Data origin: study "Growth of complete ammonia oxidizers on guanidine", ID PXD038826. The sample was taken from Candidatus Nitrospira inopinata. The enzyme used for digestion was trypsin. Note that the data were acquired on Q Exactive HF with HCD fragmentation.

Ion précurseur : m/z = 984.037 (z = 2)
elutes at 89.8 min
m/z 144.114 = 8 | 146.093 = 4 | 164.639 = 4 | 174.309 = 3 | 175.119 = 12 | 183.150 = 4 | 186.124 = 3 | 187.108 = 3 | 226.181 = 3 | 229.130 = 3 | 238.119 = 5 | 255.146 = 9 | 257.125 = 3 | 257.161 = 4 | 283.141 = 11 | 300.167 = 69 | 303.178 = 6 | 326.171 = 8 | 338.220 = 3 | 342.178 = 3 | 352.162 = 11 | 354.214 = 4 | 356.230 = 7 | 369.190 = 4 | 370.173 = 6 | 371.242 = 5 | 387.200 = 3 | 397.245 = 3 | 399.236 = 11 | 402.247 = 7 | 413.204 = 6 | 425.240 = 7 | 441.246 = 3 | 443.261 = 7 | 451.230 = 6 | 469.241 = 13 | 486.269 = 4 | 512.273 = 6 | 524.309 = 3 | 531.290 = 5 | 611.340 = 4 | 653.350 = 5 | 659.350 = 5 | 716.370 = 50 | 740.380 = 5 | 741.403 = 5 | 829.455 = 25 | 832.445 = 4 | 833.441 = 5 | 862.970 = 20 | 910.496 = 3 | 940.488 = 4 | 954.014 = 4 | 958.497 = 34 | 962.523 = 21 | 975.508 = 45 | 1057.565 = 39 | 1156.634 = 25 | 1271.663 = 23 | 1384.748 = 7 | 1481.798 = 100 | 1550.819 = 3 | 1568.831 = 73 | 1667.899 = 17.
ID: AGK(carb)VSPLDVVEIGQEVQR
Probability: 0.85
Modified residues: carbamylation on K3 | Formula: C84H143N25O29 | Monoisotopic mass: 1966.0484 Da | Share of listed intensity explained: 73% | Cleavages seen: 15 of 17 | Residues the ladder does not order: A1-K3
Fragment ions: y_1 (175.119), y_2 (303.178), y_3 (402.247), y_4 (531.290), y_5 (659.350), y_6 (716.370), y_7 (829.455), y_8 (958.497), y_9 (1057.565), y_10 (1156.634), y_11 (1271.663), y_12 (1384.748), y_13 (1481.798), y_13^2 (741.403), y_14 (1568.831), y_15 (1667.899), b_3 (300.167), b_4 (399.236), b_5 (486.269), b_9 (910.496), y_8-18 (940.488), y_14-18 (1550.819), b_3-17 (283.141), b_5-17 (469.241), a_4 (371.242), internal VS (187.108), internal GK(carb) (229.130), internal PLD (326.171), internal VSPL (397.245), internal SPLD (413.204), internal PLDV (425.240), internal PLDVV (524.309), internal PLDVVE (653.350)